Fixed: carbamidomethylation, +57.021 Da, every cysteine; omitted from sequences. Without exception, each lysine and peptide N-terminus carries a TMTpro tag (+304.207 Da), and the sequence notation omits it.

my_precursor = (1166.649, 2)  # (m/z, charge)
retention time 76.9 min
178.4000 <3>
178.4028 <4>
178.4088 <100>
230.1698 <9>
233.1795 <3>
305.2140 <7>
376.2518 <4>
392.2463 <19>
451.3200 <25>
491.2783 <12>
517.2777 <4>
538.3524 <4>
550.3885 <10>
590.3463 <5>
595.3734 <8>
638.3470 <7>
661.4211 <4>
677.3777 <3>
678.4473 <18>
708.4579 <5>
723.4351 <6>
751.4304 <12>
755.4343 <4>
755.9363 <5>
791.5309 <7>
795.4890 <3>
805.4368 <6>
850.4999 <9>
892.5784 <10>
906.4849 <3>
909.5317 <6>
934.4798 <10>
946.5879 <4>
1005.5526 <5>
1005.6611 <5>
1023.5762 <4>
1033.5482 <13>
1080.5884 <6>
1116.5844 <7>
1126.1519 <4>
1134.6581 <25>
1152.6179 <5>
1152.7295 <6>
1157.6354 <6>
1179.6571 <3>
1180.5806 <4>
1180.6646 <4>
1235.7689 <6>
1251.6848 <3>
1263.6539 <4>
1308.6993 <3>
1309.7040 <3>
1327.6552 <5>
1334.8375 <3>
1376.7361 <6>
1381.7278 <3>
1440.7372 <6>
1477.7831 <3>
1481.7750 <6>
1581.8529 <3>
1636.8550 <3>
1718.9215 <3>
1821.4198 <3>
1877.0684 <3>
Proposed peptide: SPTSQEVM[Oxidation]FLTIQVK
ID confidence: highly likely, 90%
Modifications: oxidation on M8 | Molecular formula: C92[13C]14H176N20[15N]4O31S | Intensity explained: 49% | Bonds covered: 13 of 14 | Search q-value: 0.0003 | Precursor neutral mass: 2331.283 Da
What each peak is:
305.2140 → cleaved tag
392.2463 → b1
451.3200 → y1
550.3885 → y2
590.3463 → b3
661.4211 → y3-NH3
677.3777 → b4
678.4473 → y3
755.4343 → y10-H2O++
755.9363 → y10-NH3++
791.5309 → y4
805.4368 → b5
892.5784 → y5
906.4849 → a6
934.4798 → b6
1005.5526 → a7
1005.6611 → y6
1033.5482 → b7
1116.5844 → b8-CH4SO
1134.6581 → precursor-CH4SO++
1152.7295 → y7
1180.5806 → b8
1235.7689 → y8-CH4SO
1263.6539 → b9-CH4SO
1327.6552 → b9
1334.8375 → y9-CH4SO
1376.7361 → b10-CH4SO
1440.7372 → b10
1477.7831 → b11-CH4SO
1636.8550 → b12-H2O
1718.9215 → b13-CH4SO
1877.0684 → y14-CH4SO

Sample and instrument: The biological source of the sample is Homo sapiens. The peptides result from digestion with trypsin. Spectra were acquired by HCD fragmentation; the instrument was Orbitrap Fusion Lumos.